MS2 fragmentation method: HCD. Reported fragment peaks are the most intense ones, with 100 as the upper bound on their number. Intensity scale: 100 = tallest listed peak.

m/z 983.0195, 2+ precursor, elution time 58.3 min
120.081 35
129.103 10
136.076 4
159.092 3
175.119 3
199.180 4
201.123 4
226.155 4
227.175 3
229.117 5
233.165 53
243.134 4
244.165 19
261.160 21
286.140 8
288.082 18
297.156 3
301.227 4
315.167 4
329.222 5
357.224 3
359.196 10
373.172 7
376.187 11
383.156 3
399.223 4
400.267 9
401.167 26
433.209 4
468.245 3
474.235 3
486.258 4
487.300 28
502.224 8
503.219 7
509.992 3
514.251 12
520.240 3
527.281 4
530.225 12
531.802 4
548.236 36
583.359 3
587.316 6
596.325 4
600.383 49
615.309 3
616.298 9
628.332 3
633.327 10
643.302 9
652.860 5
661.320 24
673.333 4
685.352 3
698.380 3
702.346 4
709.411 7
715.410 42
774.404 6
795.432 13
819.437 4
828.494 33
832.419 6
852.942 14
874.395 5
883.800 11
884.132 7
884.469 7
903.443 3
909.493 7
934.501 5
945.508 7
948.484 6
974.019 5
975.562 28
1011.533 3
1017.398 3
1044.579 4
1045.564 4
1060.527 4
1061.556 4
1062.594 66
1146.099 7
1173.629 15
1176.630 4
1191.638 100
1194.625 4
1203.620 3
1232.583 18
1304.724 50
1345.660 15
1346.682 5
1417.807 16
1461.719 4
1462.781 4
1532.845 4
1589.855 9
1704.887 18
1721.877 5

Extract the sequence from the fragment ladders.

The precursor ion at m/z 983.0195 carries charge 2+, so its neutral mass is 1964.024 Da.

Reading from the C-terminal end, the y series starts at water plus a proton (19.018):
y2 244.165: +225.147 = a gap consistent with K + P
y3 400.267: +156.102 = R
y4 487.300: +87.033 = S
y5 600.383: +113.083 = L/I
y6 715.410: +115.027 = D
y7 828.494: +113.084 = L/I
y8 975.562: +147.068 = F
y9 1062.594: +87.032 = S
y10 1191.638: +129.044 = E
y11 1304.724: +113.086 = L/I
y12 1417.807: +113.083 = L/I
y13 1532.845: +115.038 = D
y14 1589.855: +57.010 = G
y15 1704.887: +115.032 = D
What remains between the final y ion and the whole peptide (MH+)? 260.14 = a gap consistent with F + L/I

b-ion series, N-terminus onward, starting at 1.007 (a proton):
b2 261.160: +260.153 = a gap consistent with F + L/I
b3 376.187: +115.027 = D
b4 433.209: +57.022 = G
b5 548.236: +115.027 = D
b6 661.320: +113.084 = L/I
b7 774.404: +113.084 = L/I
b8 903.443: +129.039 = E
b? 1721.877: +818.434 = a gap, left open
Taking water and the last b ion from MH+ leaves 225.14 = a gap consistent with K + P

Together the steps give <gap 260.153>DGDLLESFLDLSR<gap 225.147>, with each open stretch written as its mass. Each L may be isoleucine.

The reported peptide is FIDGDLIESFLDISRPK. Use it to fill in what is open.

Gap 260.153 -> FI (260.152)
Gap 225.147 -> PK (225.148)
Its calculated mass is 1964.025 Da, and the precursor gives 1964.024.

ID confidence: high, 99%
Assigned peaks: imm F at 120.081; y1-H2O at 129.103; internal LI-CO at 199.180; internal IS at 201.123; y2-H2O at 226.155; internal LI at 227.175; internal ID at 229.117; a2 at 233.165; internal IE at 243.134; y2 at 244.165; b2 at 261.160; internal IDG at 286.140; internal DGD at 288.082; internal ISR at 357.224; b3 at 376.187; internal GDLI at 399.223; y3 at 400.267; internal IDGD at 401.167; b4 at 433.209; y4 at 487.300; a5 at 520.240; b5-H2O at 530.225; y9^2 at 531.802; b5 at 548.236; y5-NH3 at 583.359; y10-H2O^2 at 587.316; y10^2 at 596.325; y5 at 600.383; a6 at 633.327; y11^2 at 652.860; b6 at 661.320; y6-NH3 at 698.380; y12^2 at 709.411; y6 at 715.410; b7 at 774.404; y14^2 at 795.432; y7 at 828.494; y15^2 at 852.942; b8 at 903.443; y16^2 at 909.493; prec-H2O^2 at 974.019; y8 at 975.562; y9-H2O at 1044.579; y9-NH3 at 1045.564; y9 at 1062.594; y10-H2O at 1173.629; y10 at 1191.638; y11 at 1304.724; y12 at 1417.807; y13 at 1532.845; y14 at 1589.855; y15 at 1704.887; b15 at 1721.877